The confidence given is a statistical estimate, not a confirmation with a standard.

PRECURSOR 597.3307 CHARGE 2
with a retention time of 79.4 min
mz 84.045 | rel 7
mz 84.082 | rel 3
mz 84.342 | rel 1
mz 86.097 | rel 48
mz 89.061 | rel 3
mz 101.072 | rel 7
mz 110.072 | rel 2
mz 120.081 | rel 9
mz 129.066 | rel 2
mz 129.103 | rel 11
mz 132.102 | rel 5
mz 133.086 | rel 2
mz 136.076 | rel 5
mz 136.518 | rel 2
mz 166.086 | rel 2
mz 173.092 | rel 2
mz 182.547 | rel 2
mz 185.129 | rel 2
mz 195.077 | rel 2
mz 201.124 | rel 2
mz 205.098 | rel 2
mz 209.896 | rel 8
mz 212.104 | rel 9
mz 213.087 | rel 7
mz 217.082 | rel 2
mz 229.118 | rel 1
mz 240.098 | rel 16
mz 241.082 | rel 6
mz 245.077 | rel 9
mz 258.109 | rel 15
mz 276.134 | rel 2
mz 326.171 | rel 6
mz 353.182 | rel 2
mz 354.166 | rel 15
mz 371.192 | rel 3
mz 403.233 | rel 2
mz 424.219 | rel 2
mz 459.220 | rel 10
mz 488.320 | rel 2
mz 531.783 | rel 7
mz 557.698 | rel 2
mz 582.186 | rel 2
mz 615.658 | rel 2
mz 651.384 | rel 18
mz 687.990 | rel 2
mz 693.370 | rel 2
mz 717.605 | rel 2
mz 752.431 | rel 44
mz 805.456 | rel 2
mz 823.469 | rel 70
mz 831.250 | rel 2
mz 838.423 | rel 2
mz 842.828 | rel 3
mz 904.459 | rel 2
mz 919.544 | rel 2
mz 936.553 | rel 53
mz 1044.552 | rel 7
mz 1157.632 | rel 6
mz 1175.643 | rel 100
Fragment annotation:
Imm-E-H2O 84.045
Imm-L/I 86.097
a1 101.072
y1 132.102
Imm-Y 136.076
internal AT 173.092
internal IA 185.129
internal SL 201.124
b2-H2O 240.098
b2-NH3 241.082
b2 258.109
b3-H2O 353.182
b3-NH3 354.166
b3 371.192
y7-H2O²⁺ 403.233
b4-H2O 424.219
y4 488.320
b9²⁺ 531.783
y5 651.384
y6 752.431
y7-H2O 805.456
y7 823.469
y8 936.553
b9-H2O 1044.552
Sequence: QEIATYRSLL
ID confidence: 99%
Modified residues: none | Formula: C53H88N14O17 | Error: +1.4 ppm | Bonds covered: 6 of 9 | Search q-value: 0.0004 | Order not fixed by the main ion series: Q1-E2, R7-L9

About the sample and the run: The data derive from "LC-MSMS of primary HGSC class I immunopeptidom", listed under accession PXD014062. Source species: Homo sapiens. The sample: material: ovarian tumor tissue; clinical group: high-grade serous ovarian carcinoma; extract: MHC class I immunoprecipitated peptides (W6/32). Digestion enzyme: none used. Mass spectrometer: Q Exactive HF.